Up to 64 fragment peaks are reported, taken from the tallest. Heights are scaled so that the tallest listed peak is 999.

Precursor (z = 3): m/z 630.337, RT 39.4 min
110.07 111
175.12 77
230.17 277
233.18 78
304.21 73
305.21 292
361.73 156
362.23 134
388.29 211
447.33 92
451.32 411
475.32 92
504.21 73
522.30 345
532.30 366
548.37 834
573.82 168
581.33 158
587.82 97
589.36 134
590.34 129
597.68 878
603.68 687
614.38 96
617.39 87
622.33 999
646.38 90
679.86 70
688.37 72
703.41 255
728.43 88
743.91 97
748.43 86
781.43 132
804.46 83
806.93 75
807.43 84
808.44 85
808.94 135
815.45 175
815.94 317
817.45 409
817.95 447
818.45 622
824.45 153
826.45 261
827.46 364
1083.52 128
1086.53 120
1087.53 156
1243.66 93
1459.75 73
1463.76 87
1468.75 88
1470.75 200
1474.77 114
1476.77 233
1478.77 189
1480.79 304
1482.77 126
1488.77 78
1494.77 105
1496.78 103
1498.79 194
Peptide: (tmtpro)-GINGGPSRMS(ph)PK(tmtpro) (confidence 99%)
Molecular formula: C65[13C]14H136N19[15N]4O25PS; Calculated mass: 1887.9887 Da; Bond coverage: 9 of 11; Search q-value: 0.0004; Stretches of unproven order: P6-R8
What each peak is: 305.21 [whole tag]; 362.23 [b1]; 447.33 [a2]; 451.32 [y1]; 475.32 [b2]; 522.30 [b8^2]; 548.37 [y2]; 587.82 [b9^2]; 589.36 [b3]; 597.68 [p-H3PO4^3]; 617.39 [y3-H3PO4]; 622.33 [b10-H3PO4^2]; 646.38 [b4]; 703.41 [b5]; 748.43 [y4-H3PO4]; 1243.66 [b10-H3PO4]

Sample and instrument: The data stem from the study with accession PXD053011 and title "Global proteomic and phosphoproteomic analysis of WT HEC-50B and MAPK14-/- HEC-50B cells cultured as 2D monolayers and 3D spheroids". In terms of species, the sample is from Homo sapiens. The sample: strain: HEC-50B; material: cells; time: 12 days culture; extract: phosphopeptides (Fe-NTA enrichment); mixed conditions: wild type and MAPK14 knockout, 2D monolayer and 3D spheroid; fraction: 1. Proteins were cut into peptides with trypsin. Fragmentation by HCD; spectra measured on Orbitrap Exploris 480.